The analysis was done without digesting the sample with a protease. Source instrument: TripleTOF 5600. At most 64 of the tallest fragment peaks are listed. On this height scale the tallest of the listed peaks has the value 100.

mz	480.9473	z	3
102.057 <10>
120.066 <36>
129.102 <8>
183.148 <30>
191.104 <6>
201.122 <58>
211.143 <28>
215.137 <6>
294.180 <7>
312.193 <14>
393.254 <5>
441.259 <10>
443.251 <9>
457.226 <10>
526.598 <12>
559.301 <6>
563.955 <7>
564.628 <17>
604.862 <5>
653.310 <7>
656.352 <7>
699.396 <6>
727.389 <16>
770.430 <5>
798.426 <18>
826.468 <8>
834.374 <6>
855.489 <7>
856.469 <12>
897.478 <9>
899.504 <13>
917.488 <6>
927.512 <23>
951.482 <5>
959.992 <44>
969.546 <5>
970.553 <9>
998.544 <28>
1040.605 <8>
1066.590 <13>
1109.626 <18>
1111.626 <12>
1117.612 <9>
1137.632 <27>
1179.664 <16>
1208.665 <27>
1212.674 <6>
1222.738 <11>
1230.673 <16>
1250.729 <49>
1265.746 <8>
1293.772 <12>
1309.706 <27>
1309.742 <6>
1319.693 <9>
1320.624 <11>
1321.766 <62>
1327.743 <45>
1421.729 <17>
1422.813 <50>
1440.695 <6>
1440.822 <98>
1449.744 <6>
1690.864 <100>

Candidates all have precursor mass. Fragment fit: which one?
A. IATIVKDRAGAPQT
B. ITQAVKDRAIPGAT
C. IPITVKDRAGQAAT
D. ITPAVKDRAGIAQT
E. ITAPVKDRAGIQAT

Candidate C. How many b and y ions match? 3 for A, 6 for B, 10 for C, 6 for D and 7 for E.

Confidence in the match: 0.99
Peak identities: 120.066 [y1+ +T], 191.104 [y2+ +A], 917.488 [y9+], 1117.612 [y11+ +TV], 559.301 [y11++], 1230.673 [y12+ +I], 1327.743 [y13+ +P], 443.251 [y13+++], 211.143 [b2+ +IP], 1250.729 [b12+], 1321.766 [b13+ +A], 102.057 [y1-H2O+], 656.352 [y7-H2O+], 998.544 [y10-H2O+], 1212.674 [y12-H2O+], 1309.706 [y13-H2O+], 183.148 [a2+], 1222.738 [a12+], 1293.772 [a13+], 1440.822 [prec+], 312.193 [internal PIT]